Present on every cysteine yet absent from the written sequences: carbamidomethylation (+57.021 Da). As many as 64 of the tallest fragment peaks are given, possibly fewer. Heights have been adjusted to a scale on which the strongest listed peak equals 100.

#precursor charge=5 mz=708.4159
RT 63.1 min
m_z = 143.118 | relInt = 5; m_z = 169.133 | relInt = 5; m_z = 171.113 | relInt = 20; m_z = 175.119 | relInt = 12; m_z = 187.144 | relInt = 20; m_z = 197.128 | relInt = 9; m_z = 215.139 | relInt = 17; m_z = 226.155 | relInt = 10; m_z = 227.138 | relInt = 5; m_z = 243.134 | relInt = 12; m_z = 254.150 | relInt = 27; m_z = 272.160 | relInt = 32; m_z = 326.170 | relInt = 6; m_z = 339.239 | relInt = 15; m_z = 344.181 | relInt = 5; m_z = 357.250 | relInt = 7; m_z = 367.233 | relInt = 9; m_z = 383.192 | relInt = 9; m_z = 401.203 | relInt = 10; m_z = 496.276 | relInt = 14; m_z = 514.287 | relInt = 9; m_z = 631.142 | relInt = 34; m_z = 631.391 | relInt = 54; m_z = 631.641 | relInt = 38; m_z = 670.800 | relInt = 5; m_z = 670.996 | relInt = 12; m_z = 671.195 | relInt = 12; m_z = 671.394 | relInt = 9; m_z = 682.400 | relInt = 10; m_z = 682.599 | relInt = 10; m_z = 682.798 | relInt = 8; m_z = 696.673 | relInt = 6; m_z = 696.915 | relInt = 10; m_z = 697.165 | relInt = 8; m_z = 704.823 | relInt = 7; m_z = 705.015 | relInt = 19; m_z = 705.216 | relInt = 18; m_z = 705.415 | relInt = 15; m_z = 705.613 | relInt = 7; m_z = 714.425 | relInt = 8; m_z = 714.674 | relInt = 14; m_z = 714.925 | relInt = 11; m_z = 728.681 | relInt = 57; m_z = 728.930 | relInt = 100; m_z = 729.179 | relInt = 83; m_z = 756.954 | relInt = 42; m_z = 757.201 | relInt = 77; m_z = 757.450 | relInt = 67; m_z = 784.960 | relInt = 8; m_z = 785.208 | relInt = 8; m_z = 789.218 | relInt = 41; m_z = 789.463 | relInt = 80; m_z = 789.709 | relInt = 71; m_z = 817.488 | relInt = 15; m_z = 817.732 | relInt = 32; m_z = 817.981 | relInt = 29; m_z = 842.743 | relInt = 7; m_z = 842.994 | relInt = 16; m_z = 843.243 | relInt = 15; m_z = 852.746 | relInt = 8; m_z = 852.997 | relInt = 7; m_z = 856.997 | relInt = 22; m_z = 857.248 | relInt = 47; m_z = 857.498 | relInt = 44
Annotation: y1 +R = 175.12 | b2 +IG = 171.11 | b3 +T = 272.16 | b5 +LE = 514.29 | b3-H2O = 254.15 | b4-H2O = 367.23 | b5-H2O = 496.28 | a2 = 143.12 | p-NH3^5 = 705.02 | p-NH3^5 M+1 = 705.22 | p-NH3^5 M+2 = 705.42 | p-NH3^5 M+3 = 705.61
Sequence: IGTLELGAFDGLSRSLLTLRLSKNRITQLPVR
ID confidence: 60%
Neutral mass: 3537.043 Da

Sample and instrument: Source species: Homo sapiens. enzyme=trypsin. Ions fragmented via HCD.